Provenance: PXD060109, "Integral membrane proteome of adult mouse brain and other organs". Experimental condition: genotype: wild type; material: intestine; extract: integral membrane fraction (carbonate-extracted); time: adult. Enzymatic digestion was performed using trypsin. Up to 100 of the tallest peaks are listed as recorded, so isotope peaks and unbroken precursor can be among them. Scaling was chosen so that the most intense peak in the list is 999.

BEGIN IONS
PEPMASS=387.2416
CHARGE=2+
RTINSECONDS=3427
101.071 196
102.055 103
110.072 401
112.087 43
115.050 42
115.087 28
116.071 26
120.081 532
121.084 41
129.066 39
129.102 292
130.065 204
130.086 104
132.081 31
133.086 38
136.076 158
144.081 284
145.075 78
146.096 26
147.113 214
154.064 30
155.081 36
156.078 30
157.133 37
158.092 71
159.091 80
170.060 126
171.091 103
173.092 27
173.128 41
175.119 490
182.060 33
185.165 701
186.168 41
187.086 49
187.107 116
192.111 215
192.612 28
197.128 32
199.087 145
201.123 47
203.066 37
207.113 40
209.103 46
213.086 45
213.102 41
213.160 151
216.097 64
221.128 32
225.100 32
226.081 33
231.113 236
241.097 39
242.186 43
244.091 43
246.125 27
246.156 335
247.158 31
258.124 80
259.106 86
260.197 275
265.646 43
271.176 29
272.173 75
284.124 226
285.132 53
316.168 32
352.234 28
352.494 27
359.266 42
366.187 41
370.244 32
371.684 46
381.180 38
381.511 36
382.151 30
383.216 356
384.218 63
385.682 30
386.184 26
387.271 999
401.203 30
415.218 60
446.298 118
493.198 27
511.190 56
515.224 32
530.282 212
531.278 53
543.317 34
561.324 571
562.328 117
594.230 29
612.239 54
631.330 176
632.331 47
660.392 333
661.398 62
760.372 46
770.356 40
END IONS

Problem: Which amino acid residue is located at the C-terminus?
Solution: Lysine, i.e. K.

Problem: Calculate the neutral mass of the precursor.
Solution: Result 772.469 Da; calc: (m/z − 1.00728) × 2.

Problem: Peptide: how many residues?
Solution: 7 residues long.

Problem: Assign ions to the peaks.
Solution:
  185.165 a2
  561.324 y5
  660.392 y6
  129.102 y1-18
  260.197 y2
  147.113 y1
  213.160 b2
  446.298 y4
  562.328 y5 iso1
  130.086 y1-17
  661.398 y6 iso1
  415.218 b4
  242.186 y2-18
  359.266 y3
  186.168 a2 iso1
  543.317 y5-18
  401.203 internal VDSV

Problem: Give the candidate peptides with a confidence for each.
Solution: LVDSVLK
Confidence in the match: very strong, 99%

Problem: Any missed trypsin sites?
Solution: It has none.

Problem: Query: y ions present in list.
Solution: y1, y2, y3, y4, y5 and y6.

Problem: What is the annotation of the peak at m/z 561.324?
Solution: m/z 561.324 is y5: the last 5 residues (DSVLK), charge 1+.

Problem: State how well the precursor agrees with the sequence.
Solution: The error is -1.0 ppm, given a calculated m/z of 387.2420.